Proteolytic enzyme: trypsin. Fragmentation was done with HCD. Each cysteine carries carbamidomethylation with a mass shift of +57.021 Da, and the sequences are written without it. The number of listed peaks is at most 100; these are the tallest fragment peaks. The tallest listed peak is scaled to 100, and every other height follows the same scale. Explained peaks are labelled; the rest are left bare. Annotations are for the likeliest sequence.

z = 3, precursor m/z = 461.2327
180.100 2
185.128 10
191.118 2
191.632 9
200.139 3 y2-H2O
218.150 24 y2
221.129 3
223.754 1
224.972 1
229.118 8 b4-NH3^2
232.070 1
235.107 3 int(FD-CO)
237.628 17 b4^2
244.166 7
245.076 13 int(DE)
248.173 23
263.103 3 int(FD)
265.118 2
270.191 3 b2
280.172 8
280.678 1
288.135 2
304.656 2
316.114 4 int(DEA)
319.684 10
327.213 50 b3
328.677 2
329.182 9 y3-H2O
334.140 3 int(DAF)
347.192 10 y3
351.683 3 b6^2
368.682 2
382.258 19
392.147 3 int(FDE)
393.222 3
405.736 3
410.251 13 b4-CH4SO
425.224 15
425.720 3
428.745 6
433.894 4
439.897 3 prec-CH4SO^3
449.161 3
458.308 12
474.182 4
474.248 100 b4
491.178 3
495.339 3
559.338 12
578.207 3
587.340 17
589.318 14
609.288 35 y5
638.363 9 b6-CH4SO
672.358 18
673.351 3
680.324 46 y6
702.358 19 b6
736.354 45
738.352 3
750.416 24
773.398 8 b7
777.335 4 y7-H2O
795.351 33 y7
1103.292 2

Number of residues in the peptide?
Residues: 12.

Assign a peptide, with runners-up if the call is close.
RLGM[+15.9949]IDAFDEAK
Match confidence: near certain, 99%